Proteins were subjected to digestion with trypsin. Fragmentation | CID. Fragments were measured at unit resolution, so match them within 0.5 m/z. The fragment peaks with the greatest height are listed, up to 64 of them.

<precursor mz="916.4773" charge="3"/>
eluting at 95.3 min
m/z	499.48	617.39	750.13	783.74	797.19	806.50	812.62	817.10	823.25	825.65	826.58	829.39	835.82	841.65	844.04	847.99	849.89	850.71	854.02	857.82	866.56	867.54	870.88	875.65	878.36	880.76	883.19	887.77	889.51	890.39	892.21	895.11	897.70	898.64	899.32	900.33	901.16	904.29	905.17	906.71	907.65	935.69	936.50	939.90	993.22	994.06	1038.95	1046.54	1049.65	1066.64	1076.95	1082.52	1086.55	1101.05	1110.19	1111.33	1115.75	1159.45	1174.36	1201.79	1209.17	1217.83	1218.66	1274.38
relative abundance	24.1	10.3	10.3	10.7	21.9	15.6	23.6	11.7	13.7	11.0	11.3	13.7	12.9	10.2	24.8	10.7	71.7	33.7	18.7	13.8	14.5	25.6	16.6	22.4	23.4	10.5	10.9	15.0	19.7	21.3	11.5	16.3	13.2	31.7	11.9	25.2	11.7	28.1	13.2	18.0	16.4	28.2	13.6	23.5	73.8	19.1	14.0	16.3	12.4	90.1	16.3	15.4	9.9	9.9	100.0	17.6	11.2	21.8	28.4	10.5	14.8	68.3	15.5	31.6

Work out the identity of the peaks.
y8^2 at 499.48, y13^2 at 797.19, y14^2 +N at 854.02, y15^2 +Y at 935.69, y16^2 +D at 993.22, y17^2 +F at 1066.64, y18^2 +S at 1110.19, y19^2 +Q at 1174.36, y20^2 +S at 1217.83, y21^2 +L at 1274.38, y21^3 at 849.89, b8 at 878.36

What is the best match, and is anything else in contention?
SILSQSFDYNYGDFIPVLRPFLR (high)

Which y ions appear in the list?
y8, y13, y14, y15, y16, y17, y18, y19, y20 and y21.

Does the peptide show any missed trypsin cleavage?
No.